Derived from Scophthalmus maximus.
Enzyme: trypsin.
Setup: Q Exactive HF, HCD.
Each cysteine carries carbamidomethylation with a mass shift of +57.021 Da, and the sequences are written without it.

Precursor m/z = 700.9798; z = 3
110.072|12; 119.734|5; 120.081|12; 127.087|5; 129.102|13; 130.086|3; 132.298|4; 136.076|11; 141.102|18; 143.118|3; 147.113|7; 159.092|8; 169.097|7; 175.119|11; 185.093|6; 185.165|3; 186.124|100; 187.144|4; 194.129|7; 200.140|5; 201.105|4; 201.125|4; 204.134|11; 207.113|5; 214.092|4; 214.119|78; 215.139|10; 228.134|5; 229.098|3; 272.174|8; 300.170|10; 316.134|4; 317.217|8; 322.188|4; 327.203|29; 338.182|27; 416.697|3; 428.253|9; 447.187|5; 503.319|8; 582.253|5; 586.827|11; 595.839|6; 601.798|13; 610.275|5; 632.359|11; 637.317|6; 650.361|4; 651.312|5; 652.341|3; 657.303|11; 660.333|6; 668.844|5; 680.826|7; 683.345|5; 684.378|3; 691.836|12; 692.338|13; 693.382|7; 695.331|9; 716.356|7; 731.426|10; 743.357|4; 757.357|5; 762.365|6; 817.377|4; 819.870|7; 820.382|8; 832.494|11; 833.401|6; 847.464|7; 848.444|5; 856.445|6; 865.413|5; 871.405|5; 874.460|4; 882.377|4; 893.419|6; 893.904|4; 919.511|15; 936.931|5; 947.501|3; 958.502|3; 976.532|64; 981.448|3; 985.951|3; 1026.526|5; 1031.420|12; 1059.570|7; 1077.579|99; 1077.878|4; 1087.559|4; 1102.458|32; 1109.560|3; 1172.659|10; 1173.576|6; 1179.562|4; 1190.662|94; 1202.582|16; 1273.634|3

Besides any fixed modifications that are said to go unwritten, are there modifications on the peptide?
No, none.

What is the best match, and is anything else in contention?
MPSFDYSAPSSVHLEDYR (prob. 0.99)

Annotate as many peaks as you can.
H immonium	110.072
F immonium	120.081
Y immonium	136.076
y1	175.119
a2	201.105
b2	229.098
b3	316.134
y2	338.182
y6 2+	416.697
y4	582.253
y10 2+	601.798
y11 2+	637.317
y17 3+	657.303
y12 2+	680.826
y5	695.331
y13 2+	762.365
y14 2+	819.870
b16 2+	882.377
y15 2+	893.419
y16 2+	936.931
y10	1202.582
y11	1273.634